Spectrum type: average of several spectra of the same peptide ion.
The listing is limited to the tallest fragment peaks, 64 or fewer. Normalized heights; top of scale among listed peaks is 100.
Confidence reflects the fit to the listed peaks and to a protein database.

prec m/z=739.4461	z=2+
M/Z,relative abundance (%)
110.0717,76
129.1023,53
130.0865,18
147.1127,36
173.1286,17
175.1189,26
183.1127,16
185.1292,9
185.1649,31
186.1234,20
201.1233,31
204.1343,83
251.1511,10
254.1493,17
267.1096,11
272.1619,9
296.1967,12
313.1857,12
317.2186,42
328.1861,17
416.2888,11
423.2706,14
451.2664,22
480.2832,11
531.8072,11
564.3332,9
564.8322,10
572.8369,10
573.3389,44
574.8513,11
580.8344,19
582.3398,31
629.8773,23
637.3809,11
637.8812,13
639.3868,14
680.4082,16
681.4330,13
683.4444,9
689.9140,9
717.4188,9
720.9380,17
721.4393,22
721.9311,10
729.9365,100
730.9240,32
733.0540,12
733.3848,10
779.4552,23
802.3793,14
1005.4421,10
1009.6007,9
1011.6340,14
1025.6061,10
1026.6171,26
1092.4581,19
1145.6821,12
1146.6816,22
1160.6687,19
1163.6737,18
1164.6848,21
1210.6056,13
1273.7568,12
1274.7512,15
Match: VTIHT(+15.99)ARPGIVIGK - very high, 99%
From protein: Small ribosomal subunit protein uS3 (rpsC, P0A7V3); Order taken from the database: T5-R7, P8-I10
Fragment annotation:
- 147.1127: y1
- 204.1343: y2
- 317.2186: y3
- 416.2888: y4
- 683.4444: y7
- 1164.6848: y11
- 639.3868: y12++
- 689.9140: y13++
- 201.1233: b2
- 451.2664: b4
- 531.8072: b10++
- 1274.7512: b12
- 637.8812: b12++
- 129.1023: y1-H2O
- 130.0865: y1-NH3
- 186.1234: y2-H2O
- 1146.6816: y11-H2O
- 183.1127: b2-H2O
- 296.1967: b3-H2O
- 173.1286: a2
- 423.2706: a4
- 110.0717: Imm-H

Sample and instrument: Species of origin: Escherichia coli. Fragmentation by HCD.